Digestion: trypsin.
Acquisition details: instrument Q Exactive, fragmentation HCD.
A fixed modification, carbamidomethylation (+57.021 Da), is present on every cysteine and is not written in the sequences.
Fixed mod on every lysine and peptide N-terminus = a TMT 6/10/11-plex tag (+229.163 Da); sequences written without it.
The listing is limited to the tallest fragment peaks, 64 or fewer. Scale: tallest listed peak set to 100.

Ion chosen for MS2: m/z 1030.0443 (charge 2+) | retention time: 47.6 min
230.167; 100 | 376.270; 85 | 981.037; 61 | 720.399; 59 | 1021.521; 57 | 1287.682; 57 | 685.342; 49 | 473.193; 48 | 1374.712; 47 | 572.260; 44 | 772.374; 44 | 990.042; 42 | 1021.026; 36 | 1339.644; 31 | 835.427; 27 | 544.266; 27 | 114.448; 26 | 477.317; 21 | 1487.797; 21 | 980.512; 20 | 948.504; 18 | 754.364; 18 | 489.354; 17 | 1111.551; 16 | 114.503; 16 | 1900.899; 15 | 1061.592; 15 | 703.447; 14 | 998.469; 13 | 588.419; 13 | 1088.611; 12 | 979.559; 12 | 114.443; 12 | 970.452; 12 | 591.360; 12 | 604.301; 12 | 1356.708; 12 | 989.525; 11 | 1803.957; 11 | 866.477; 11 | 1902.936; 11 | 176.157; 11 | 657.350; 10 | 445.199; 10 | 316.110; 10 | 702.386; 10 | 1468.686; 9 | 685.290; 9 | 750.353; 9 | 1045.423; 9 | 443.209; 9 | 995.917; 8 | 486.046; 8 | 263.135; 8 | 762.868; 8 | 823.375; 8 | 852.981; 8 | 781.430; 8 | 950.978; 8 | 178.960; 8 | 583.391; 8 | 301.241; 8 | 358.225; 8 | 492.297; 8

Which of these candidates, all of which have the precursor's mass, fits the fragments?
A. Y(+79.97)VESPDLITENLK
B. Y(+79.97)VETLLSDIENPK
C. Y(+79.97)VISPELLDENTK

Candidate C. Matched b and y ions: 5 for A, 4 for B and 16 for C.

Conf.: 0.99
Labelled peaks: cleaved tag at 230.167; y1 at 376.270; a1 at 445.199; b1 at 473.193; y2 at 477.317; a2 at 544.266; b2 at 572.260; y3 at 591.360; a3 at 657.350; b3 at 685.342; y4-H2O at 702.386; y4 at 720.399; b4-H2O at 754.364; b4 at 772.374; y5 at 835.427; y6 at 948.504; prec-H3PO4++ at 981.037; b6 at 998.469; prec-H2O++ at 1021.026; prec-NH3++ at 1021.521; y7 at 1061.592; b7 at 1111.551; y9 at 1287.682; y10-H2O at 1356.708; y10 at 1374.712; b10 at 1468.686; y11 at 1487.797